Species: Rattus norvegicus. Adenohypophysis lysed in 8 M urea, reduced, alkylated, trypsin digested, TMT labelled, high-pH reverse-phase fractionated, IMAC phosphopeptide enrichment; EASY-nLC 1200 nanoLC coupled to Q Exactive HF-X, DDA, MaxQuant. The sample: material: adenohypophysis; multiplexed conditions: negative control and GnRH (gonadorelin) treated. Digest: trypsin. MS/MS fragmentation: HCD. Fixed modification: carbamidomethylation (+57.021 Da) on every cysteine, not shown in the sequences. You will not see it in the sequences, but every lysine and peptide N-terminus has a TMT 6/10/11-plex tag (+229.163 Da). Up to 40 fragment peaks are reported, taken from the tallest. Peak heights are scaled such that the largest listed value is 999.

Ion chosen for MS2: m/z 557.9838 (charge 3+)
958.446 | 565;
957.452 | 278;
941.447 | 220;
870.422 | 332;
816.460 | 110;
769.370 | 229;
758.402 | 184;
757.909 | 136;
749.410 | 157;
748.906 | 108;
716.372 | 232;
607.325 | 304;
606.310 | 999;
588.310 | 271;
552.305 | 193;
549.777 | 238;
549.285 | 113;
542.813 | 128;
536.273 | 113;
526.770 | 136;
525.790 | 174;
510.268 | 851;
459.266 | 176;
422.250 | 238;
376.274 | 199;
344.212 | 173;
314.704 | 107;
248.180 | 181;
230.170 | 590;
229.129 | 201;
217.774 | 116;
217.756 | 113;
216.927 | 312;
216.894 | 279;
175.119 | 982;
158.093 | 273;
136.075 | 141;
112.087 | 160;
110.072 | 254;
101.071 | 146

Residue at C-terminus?
The residue is arginine (R).

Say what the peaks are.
{"imm Q": 101.071, "imm R-17": 112.087, "y1-17": 158.093, "y1": 175.119, "cleaved tag": 230.170, "b3^2+": 314.704, "b5^2+": 422.250, "y4": 459.266, "b7^2+": 542.813, "prec-17^3+": 552.305, "y5": 588.310, "y6": 716.372, "b11^2+": 749.410}

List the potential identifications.
RLESQLQEVQGR
Confidence: near certain, 99%
Probably co-isolated: NFDYTAR/2 at m/z 558.29, with y4 510.268, b3 606.310, b4 769.370, b5 870.422